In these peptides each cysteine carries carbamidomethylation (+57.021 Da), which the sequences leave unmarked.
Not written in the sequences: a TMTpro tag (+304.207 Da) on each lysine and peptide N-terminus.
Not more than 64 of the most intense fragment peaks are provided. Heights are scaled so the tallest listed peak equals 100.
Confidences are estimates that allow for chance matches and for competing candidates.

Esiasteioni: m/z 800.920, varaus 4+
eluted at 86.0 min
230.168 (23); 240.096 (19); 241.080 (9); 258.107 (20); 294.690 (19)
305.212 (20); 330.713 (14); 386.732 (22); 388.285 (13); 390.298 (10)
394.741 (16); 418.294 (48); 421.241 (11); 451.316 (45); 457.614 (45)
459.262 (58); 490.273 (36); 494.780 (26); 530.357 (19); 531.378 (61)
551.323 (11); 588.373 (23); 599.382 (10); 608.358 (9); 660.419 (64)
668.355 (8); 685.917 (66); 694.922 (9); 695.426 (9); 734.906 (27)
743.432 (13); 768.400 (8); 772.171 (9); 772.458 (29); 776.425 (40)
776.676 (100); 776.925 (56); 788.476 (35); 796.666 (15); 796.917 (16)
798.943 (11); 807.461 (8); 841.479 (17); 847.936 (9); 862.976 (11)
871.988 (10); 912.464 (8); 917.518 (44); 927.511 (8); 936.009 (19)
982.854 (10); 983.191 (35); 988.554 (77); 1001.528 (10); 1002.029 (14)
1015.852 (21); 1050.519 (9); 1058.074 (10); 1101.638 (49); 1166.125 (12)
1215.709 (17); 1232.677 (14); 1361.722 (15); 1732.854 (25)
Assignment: LLEQEALMEQQDPKS[+79.9663]PSHK
Match confidence: almost certain
PTMs: phosphorylation on S15
Molecular formula: C118[13C]21H230N29[15N]6O45PS
Share of listed intensity explained: 74%
Bonds covered: 13 of 18
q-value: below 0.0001
Protein match: Formin-like protein 2 (FMNL2, Q96PY5)
Neutral mass: 3199.651 Da
Fragment matches:
mz,ion
240.10,internal-EQ-H2O
258.11,internal-EQ
294.69,y2++
305.21,whole tag
386.73,y4++
390.30,a1
418.29,b1
421.24,y5-H3PO4++
451.32,y1
490.27,y7+++
530.36,internal-PK
531.38,b2
588.37,y2
660.42,b3
685.92,y7-H3PO4++
734.91,y7++
743.43,y8-H3PO4++
772.46,y4
776.43,precursor-H3PO4++++
776.68,precursor-H3PO4++++ 13C
776.93,precursor-H3PO4++++ 13C2
788.48,b4
796.67,precursor-NH3++++
796.92,precursor-NH3++++ 13C
807.46,y9-H3PO4++
841.48,y5-H3PO4
847.94,y9-NH3++
917.52,b5
936.01,y11-H3PO4++
988.55,b6
1001.53,y12-H3PO4++
1002.03,y12-H3PO4++ 13C
1050.52,y12++
1058.07,y13-H3PO4++
1101.64,b7
1166.13,b15-H3PO4++
1232.68,b8
1361.72,b9
1732.85,b12

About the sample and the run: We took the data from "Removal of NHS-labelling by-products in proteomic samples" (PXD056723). Species in the dataset: Homo sapiens and Bos taurus. Recorded for this sample: strain: Expi293; material: cell line tryptic peptides; treatment: pooled quench conditions; extract: phosphopeptide enriched (Zr IMAC); pooled channels: Tris, hydroxylamine, methylamine quench. Enzyme: trypsin. The measurements used Orbitrap Ascend as the mass spectrometer and HCD for fragmentation.